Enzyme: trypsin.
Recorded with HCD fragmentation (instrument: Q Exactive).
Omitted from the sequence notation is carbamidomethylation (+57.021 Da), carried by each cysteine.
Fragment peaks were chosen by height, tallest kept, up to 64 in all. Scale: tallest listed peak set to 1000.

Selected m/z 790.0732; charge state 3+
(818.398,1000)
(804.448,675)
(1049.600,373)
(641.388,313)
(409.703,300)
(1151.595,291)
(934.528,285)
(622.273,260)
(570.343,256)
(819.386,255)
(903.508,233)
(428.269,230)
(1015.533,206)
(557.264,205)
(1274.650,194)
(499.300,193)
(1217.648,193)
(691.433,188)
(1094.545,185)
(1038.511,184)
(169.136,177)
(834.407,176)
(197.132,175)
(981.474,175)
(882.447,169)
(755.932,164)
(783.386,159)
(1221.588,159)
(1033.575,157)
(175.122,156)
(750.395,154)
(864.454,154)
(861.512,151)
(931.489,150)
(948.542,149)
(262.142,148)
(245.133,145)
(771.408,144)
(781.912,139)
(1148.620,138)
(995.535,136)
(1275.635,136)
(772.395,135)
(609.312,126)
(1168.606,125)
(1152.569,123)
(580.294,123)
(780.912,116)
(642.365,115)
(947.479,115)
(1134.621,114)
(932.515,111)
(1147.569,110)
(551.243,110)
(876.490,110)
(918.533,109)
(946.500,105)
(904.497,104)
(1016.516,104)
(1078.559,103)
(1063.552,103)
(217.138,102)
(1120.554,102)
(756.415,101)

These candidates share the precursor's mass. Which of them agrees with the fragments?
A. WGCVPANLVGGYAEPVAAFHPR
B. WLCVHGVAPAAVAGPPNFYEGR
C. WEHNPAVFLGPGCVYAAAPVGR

Which one? C, WEHNPAVFLGPGCVYAAAPVGR. b and y ion matches: 1 for A, 1 for B and 12 for C.

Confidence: 0.99
Identified fragments: 175.122 = y1; 428.269 = y4; 499.300 = y5; 570.343 = y6; 609.312 = y12++; 641.388 = y7; 804.448 = y8; 834.407 = b7; 903.508 = y9; 981.474 = b8; 1063.552 = y10; 1094.545 = b9; 1120.554 = y11; 1151.595 = b10; 1217.648 = y12; 1274.650 = y13